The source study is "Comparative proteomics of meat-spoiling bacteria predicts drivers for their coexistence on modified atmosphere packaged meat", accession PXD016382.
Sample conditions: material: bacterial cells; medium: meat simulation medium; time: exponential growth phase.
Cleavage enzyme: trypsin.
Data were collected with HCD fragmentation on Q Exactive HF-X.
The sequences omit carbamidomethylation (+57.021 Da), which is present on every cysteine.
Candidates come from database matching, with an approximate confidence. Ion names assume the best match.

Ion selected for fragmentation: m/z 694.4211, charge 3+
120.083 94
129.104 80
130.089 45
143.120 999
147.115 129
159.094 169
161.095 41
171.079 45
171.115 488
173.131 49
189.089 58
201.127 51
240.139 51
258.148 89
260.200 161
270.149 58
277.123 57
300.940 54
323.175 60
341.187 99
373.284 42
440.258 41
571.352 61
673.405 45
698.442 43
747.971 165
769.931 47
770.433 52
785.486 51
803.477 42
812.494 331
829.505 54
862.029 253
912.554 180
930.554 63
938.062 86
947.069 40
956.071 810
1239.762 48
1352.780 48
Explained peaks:
ion	m/z
y1 +K	147.115
y2 +L	260.200
y3 +I	373.284
y7	829.505
y8 +T	930.554
y11 +PVL	1239.762
y12 2+ +R	698.442
y13 2+ +V	747.971
y14 2+ +E	812.494
y15 2+ +V	862.029
y16 2+ +T	912.554
y17 2+ +S	956.071
b2 +AV	171.115
b3 +S	258.148
y1-H2O	129.104
y1-NH3	130.089
y17-H2O 2+	947.069
b3-H2O	240.139
b4-H2O	341.187
b5-H2O	440.258
a2	143.120
int. ST-CO	161.095
int. ST-H2O	171.079
int. TV-CO	173.131
int. ST	189.089
int. TV	201.127
imm W	159.094
Interpretation: AVSTVEVRPVLTGVNWILK [high, 99%]
PTMs: none | Chemical formula: C96H161N25O26 | Calculated monoisotopic mass: 2080.2045 Da | Bond coverage: 12 of 18 | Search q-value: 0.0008 | Precursor neutral mass: 2080.241 Da | Cleavage: one end was not made by the enzyme | Order not shown by the fragments: A1-V2, P9-L11, G13-W16